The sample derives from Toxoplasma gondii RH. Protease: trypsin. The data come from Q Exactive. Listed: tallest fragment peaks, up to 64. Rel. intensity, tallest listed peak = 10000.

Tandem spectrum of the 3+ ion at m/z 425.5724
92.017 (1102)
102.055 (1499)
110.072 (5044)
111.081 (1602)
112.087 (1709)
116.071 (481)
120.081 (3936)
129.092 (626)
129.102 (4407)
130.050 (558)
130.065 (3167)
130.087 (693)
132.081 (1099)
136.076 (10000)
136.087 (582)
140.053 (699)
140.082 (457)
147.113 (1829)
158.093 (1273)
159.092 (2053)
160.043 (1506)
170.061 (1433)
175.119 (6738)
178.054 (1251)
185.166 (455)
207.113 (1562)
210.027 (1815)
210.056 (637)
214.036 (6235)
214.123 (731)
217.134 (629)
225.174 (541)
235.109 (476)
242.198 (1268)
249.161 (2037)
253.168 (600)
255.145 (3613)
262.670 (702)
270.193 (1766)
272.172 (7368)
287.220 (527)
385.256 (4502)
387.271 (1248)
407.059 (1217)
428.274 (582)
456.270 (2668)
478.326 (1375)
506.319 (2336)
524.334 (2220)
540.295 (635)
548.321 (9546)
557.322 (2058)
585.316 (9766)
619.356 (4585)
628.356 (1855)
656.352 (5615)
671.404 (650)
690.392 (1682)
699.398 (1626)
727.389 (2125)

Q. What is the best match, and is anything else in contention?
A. RIWEAAYLPR, 99%

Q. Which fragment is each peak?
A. imm. E (102.055) | imm. R-NH3 (112.087) | imm. Y (136.076) | y1-NH3 (158.093) | imm. W (159.092) | y1 (175.119) | int(AY-CO) (207.113) | int(AY) (235.109) | a2 (242.198) | b2-NH3 (253.168) | y2-NH3 (255.145) | b2 (270.193) | y2 (272.172) | y3 (385.256) | a3 (428.274) | b3 (456.270) | y4 (548.321) | a4 (557.322) | b4 (585.316) | y5 (619.356) | a5 (628.356) | b5 (656.352) | y6 (690.392) | a6 (699.398) | b6 (727.389)